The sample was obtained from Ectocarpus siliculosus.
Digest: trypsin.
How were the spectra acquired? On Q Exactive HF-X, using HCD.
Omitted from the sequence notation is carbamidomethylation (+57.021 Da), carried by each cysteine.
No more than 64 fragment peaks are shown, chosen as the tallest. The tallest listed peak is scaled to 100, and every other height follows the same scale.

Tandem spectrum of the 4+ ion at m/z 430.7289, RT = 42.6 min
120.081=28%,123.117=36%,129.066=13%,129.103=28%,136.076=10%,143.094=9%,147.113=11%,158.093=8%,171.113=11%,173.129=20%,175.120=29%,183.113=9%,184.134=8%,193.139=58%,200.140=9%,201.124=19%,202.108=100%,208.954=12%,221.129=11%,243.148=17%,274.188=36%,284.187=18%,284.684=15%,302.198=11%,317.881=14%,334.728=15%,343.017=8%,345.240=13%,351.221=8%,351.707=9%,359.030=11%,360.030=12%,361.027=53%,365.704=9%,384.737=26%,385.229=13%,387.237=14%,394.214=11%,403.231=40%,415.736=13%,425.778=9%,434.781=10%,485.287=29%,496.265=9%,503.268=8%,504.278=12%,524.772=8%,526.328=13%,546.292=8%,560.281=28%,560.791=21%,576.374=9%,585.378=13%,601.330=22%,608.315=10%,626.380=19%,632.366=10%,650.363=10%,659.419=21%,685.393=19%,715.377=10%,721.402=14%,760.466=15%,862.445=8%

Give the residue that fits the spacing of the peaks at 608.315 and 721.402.
Gap: 113.087 | Match: leucine or isoleucine (L/I) | Residue mass: 113.084

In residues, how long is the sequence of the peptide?
It contains 15 residues.

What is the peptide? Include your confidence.
#1 AGPRPELHFNPTEVR, near certain

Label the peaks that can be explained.
403.231 (y3), 274.188 (y2), 175.120 (y1), 120.081 (immonium F), 601.330 (y5), 721.402 (b7), 129.066 (b2), 504.278 (y4), 608.315 (b6), 715.377 (y6), 503.268 (b9^2), 158.093 (y1-NH3), 862.445 (y7)

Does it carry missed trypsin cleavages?
It has none.